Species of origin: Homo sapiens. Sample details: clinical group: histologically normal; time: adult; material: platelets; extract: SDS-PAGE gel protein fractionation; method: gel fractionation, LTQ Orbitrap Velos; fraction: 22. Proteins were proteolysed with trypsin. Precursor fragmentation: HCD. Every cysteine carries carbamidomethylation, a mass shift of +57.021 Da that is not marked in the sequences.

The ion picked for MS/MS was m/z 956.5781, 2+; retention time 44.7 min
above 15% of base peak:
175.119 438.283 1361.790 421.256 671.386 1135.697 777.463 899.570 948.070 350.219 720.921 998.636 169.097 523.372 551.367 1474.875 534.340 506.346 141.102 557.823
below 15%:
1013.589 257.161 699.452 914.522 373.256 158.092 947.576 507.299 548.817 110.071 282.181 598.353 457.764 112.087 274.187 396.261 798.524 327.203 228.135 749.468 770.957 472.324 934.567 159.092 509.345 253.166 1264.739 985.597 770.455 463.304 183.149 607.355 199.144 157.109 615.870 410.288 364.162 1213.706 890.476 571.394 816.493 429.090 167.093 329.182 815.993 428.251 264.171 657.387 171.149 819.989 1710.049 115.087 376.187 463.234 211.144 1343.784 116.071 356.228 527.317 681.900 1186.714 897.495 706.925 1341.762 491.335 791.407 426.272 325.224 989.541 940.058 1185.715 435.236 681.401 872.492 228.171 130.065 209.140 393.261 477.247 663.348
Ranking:
- APIRLPEHVTVQVVVVR	secure
Modifications: none; Elemental formula: C87H150N26O22; Calculated monoisotopic mass: 1911.1418 Da; Precursor error: -0.1 ppm; Share of listed intensity explained: 85%; Measured neutral mass: 1911.142 Da
Assigned peaks: 110.071 imm H, 112.087 imm R-NH3, 141.102 a2, 157.109 y1-H2O, 158.092 y1-NH3, 169.097 b2, 171.149 int VV-CO, 175.119 y1, 183.149 int PI-CO, 199.144 int VV, 211.144 int PI, 228.135 int VQ, 257.161 y2-NH3, 264.171 b3-H2O, 274.187 y2, 282.181 b3, 327.203 int VQV, 329.182 int TVQ, 356.228 y3-NH3, 364.162 int PEH, 373.256 y3, 410.288 a4, 421.256 b4-NH3, 426.272 int VQVV, 428.251 int VTVQ, 438.283 b4, 457.764 b8 2+, 463.234 int PEHV, 472.324 y4, 477.247 int LPEH, 507.299 b9 2+, 523.372 a5, 534.340 b5-NH3, 548.817 b10-H2O 2+, 551.367 b5, 557.823 b10 2+, 571.394 y5, 598.353 b11-H2O 2+, 607.355 b11 2+, 663.348 int PEHVTV, 671.386 b12 2+, 681.401 y12 2+, 681.900 y12 2+ isotope, 699.452 y6, 720.921 b13 2+, 749.468 a7, 770.455 b14 2+, 770.957 b14 2+ isotope, 777.463 b7, 798.524 y7, 815.993 y14 2+, 816.493 y14 2+ isotope, 819.989 b15 2+, 897.495 b8-NH3, 899.570 y8, 914.522 b8, 947.576 p-H2O 2+, 948.070 p-NH3 2+, 985.597 a9, 998.636 y9, 1013.589 b9, 1135.697 y10, 1185.715 a11, 1186.714 a11 isotope, 1213.706 b11, 1264.739 y11, 1341.762 b12, 1343.784 y12-H2O, 1361.790 y12, 1474.875 y13